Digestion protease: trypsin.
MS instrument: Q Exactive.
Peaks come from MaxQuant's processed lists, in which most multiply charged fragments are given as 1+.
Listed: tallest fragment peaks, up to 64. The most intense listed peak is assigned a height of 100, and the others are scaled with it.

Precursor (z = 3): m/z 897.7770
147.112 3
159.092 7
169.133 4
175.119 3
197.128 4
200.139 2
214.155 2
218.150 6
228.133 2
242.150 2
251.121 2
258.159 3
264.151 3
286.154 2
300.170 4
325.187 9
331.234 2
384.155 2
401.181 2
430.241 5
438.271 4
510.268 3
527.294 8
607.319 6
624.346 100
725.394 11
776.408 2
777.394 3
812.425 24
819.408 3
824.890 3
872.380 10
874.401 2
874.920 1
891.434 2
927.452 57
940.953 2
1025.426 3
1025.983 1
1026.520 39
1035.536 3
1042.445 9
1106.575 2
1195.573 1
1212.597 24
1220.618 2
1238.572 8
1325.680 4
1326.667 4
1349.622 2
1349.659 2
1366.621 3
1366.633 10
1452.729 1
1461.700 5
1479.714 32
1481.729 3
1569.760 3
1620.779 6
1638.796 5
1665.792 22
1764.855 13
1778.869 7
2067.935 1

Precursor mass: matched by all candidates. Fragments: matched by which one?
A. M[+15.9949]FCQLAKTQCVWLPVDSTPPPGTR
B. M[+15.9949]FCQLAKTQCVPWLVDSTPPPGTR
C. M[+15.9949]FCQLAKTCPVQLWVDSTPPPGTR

The answer is C, M[+15.9949]FCQLAKTCPVQLWVDSTPPPGTR.

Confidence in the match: 0.99
Assigned peaks:
159.092: imm(W)
169.133: internal PV-CO
175.119: y1
197.128: internal PV
200.139: internal AK
214.155: internal QL-CO
228.133: internal VQ
242.150: internal QL
258.159: internal WV-CO
264.151: y5++
286.154: internal WV
300.170: internal LW
325.187: internal PVQ
401.181: internal WVD
430.241: y4
438.271: internal PVQL
510.268: y5-NH3
527.294: y5
607.319: y6-NH3
624.346: y6
725.394: y7
812.425: y8
824.890: b14-NH3++
927.452: y9
1025.426: b9-NH3
1025.983: b18-NH3++
1026.520: y10
1042.445: b9
1195.573: y11-NH3
1212.597: y11
1238.572: b11
1325.680: y12
1366.633: b12
1461.700: b13-H2O
1479.714: b13
1665.792: b14
1764.855: b15